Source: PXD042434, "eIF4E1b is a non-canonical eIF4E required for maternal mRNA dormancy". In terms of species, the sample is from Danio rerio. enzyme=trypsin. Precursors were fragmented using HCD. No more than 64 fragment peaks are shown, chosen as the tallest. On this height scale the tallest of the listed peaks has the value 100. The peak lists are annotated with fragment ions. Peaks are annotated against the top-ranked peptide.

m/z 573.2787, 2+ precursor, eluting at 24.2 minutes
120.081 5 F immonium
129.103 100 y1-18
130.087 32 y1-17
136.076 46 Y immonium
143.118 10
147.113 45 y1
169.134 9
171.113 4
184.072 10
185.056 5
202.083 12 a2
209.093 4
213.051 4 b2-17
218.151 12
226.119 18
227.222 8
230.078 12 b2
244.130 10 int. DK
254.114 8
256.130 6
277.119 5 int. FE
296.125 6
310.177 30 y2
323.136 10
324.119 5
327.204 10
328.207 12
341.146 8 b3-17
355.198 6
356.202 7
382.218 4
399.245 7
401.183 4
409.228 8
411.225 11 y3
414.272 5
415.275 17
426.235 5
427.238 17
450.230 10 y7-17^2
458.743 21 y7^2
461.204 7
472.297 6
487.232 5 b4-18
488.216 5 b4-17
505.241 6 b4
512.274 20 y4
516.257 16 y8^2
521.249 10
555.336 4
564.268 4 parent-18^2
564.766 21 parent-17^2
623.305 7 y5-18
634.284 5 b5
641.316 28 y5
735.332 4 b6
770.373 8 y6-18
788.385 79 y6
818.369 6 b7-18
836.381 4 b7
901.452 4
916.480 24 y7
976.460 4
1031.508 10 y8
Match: NDKFETTYK
ID confidence: 0.99
Mods: none
Elemental formula: C51H76N12O18
Mass error: +2.4 ppm
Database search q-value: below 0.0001
Precursor neutral mass: 1144.543 Da
Order not fixed by the main ion series: none